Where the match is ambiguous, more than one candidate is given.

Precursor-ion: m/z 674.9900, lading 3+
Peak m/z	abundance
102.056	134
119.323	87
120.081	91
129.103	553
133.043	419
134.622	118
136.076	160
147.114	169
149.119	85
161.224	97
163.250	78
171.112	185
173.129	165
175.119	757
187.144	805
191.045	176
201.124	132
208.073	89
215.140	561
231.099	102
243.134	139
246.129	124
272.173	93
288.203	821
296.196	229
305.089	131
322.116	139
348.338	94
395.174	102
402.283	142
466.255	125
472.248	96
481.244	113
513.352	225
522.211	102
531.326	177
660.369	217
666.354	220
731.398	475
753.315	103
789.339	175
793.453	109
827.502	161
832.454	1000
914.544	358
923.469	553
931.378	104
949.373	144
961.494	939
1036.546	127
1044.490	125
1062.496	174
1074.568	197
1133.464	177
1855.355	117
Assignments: imm. E 102.056, imm. C(cam) 133.043, b1 171.112, y1 175.119, b7 2+ 395.174, y3 402.283, y8-H2O 2+ 472.248, y8 2+ 481.244, y4 531.326, y5 660.369, y6 731.398, b7 789.339, y7 832.454, b8-H2O 931.378, b8 949.373, y8 961.494, y9 1074.568
Candidate: (ac)-KMEDSVGC(cam)LETAEEVKR
Assignment confidence: 70%
Could also be: -
Observed mass: 2021.948 Da

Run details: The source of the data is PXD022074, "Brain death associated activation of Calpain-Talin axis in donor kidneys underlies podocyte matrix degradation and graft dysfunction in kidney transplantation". Sample origin: Homo sapiens. Experimental condition: run type: fraction series; material: kidney cortex biopsy, pooled; fraction: gel slice 05. The protein sample was treated with trypsin for digestion. These spectra were measured on Q Exactive HF.